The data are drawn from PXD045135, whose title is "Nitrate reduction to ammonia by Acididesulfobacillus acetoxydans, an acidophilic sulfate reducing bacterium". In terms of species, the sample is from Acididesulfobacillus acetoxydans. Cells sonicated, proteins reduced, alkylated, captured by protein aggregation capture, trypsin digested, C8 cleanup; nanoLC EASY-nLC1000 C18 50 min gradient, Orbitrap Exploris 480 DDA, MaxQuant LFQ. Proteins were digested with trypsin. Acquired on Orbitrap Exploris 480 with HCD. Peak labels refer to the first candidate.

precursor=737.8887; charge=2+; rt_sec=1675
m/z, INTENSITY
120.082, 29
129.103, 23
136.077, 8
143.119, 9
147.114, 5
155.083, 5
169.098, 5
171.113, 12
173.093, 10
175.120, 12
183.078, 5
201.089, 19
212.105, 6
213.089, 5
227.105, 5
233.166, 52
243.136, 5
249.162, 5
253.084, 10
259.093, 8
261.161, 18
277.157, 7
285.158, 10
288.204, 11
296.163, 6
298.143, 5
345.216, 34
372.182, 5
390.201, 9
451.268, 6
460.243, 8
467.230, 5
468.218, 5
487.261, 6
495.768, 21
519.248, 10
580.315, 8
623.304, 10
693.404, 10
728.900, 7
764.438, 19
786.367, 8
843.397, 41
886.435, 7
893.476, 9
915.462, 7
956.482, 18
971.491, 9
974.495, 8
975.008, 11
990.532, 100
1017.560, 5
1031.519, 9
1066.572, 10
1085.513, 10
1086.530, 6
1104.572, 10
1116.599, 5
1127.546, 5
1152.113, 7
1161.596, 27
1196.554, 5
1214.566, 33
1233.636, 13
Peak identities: 175.120 = y1 +R, 451.268 = y3 +LY, 580.315 = y4 +E, 693.404 = y5 +L, 764.438 = y6 +A, 893.476 = y7 +E, 990.532 = y8 +P, 495.768 = y8²⁺, 1104.572 = y9 +N, 1161.596 = y10 +G, 201.089 = b2 +EA, 487.261 = y8-NH3²⁺, 183.078 = b2-H2O, 296.163 = b3-H2O, 467.230 = b5-H2O, 468.218 = b5-NH3, 173.093 = a2, 285.158 = internal LGN, 298.143 = internal PEA, 136.077 = imm Y
Interpretation: EALGNPEALELYR
Probability: 99%
Theoretical neutral mass: 1473.7464 Da; Backbone bonds with an ion: 10 of 12; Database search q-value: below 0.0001; Species: Acididesulfobacillus acetoxydans; Precursor neutral mass: 1473.763 Da; Order not shown by the fragments: E1-A2, L11-Y12